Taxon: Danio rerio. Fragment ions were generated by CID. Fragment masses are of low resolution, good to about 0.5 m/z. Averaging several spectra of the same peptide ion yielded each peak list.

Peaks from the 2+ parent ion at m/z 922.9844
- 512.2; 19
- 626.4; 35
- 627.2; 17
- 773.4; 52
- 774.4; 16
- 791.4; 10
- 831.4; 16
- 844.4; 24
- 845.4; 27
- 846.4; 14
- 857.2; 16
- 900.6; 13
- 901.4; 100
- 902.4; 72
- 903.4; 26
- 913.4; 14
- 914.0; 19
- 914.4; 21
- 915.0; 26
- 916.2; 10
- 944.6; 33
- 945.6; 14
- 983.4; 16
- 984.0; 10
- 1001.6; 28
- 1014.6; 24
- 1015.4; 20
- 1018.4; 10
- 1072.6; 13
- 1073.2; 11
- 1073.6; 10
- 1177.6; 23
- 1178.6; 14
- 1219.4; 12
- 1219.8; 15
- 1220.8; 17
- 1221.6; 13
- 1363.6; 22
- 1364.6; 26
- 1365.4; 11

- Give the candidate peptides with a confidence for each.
  VGVLLGEYLGAFNFM[+15.9949]AK (0.99)

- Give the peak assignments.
  512.2 is y4, 626.4 is y5, 773.4 is y6, 774.4 is y6 isotope, 831.4 is b8, 844.4 is y7, 901.4 is y8, 902.4 is y8 isotope, 914.0 is parent-H2O++, 944.6 is b9, 945.6 is b9 isotope, 1001.6 is b10, 1014.6 is y9, 1015.4 is y9 isotope, 1072.6 is b11, 1177.6 is y10, 1178.6 is y10 isotope, 1219.8 is b12, 1363.6 is y12

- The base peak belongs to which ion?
  It is y8 at m/z 901.4: the last 8 residues (GAFNFMAK), charge 1+.

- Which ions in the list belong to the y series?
  y4, y5, y6, y7, y8, y9, y10 and y12.